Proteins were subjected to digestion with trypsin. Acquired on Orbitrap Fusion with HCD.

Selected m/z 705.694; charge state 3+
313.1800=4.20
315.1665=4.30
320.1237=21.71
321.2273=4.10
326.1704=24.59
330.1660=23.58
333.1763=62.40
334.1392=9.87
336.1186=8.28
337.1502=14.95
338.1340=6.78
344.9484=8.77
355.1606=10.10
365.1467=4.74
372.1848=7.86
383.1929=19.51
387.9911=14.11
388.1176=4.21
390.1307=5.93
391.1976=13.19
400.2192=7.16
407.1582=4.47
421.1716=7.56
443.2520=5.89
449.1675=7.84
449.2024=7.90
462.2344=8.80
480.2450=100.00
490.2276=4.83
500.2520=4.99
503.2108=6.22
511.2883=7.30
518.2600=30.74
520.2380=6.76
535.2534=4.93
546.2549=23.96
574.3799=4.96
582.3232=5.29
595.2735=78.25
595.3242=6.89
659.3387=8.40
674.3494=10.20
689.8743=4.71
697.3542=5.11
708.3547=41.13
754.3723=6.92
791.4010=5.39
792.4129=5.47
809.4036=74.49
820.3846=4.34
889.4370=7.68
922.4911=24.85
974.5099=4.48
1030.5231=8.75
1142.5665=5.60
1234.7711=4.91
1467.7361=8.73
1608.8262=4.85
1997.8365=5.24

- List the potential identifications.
  LYNEKPIDGYLTIDFGEK (confidence 99%)

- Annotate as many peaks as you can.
  m/z 480.25: y4
m/z 595.27: y5
m/z 809.40: y7
m/z 333.18: y3
m/z 708.35: y6
m/z 922.49: y8
m/z 326.17: internal-PID
m/z 546.25: internal-PIDGY
m/z 330.17: internal-TID
m/z 320.12: internal-DFG
m/z 383.19: internal-PIDG
m/z 391.20: b3
m/z 334.14: internal-FGE
m/z 462.23: y4-H2O
m/z 1030.52: b9
m/z 1467.74: y13
m/z 659.34: internal-PIDGYL
m/z 336.12: internal-DGY
m/z 449.20: internal-IDGY
m/z 372.18: internal-NEK
m/z 449.17: internal-DFGE
m/z 520.24: b4
m/z 503.21: b4-NH3
m/z 443.25: internal-LTID
m/z 1142.57: y10
m/z 791.40: y7-H2O
m/z 535.25: internal-YNEK
m/z 407.16: internal-YNE
m/z 315.17: y3-H2O